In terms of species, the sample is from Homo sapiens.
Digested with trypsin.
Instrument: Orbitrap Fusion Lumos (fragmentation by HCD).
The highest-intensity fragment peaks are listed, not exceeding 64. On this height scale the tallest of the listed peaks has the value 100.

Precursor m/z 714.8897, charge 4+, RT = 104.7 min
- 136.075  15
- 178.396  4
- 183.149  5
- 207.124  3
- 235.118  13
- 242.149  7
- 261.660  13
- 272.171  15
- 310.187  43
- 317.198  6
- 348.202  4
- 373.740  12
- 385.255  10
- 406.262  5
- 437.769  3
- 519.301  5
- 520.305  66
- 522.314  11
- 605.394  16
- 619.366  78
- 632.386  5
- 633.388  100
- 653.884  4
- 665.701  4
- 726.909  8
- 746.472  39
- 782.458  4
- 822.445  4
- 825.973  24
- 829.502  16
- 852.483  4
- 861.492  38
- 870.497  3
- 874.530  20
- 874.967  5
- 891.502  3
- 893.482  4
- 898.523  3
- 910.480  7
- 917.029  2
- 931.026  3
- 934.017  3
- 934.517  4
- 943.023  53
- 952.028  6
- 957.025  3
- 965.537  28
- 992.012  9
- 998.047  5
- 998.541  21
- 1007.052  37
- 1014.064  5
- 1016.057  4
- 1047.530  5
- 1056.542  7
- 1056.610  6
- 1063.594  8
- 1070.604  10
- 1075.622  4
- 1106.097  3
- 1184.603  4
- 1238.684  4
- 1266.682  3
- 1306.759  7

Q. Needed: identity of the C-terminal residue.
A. R = arginine.

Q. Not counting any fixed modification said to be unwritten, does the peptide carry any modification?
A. Yes. To be listed: a TMTpro tag on the N-terminus and phosphorylation on S15.

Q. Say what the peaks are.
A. y2 (272.171), y3 (385.255), y4 (522.314), y4 2+ (261.660), y5 (619.366), y5 2+ (310.187), y7 (829.502), y15 2+ (874.967), y16 2+ (910.480), y17 2+ (992.012), b1 (406.262), b2 (520.305), b3 (633.388), b4 (746.472), b5 (874.530), b10 2+ (726.909), b14 2+ (931.026), y8-H3PO4 (898.523), y12-H3PO4 (1306.759), y12-H3PO4 2+ (653.884), y14-H3PO4 2+ (782.458), y14-H2O 2+ (822.445), y15-H3PO4 2+ (825.973), y16-H3PO4 2+ (861.492), y17-H3PO4 2+ (943.023), y18-H3PO4 2+ (1007.052), y18-NH3 2+ (1047.530), y19-H3PO4 2+ (1063.594), b15-H3PO4 2+ (965.537), b16-H3PO4 2+ (1014.064), b17-H3PO4 2+ (1070.604), a3 (605.394), int PH-CO (207.124), int PH (235.118), int LQ (242.149), int IPH (348.202), imm(Y) (136.075)

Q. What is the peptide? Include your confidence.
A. (+304.21)-TNILQYASTRPPTLS(+79.97)PIPHIPR
Confidence in the match: 0.98

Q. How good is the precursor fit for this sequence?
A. The calculated m/z equals 714.8919; accordingly, the error equals -3.0 ppm.

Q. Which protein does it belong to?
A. Retinoblastoma-associated protein (RB1, P06400), residues 766 to 787.

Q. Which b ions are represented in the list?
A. b1, b2, b3, b4, b5, b10 and b14.

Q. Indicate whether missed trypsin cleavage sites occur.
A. None present.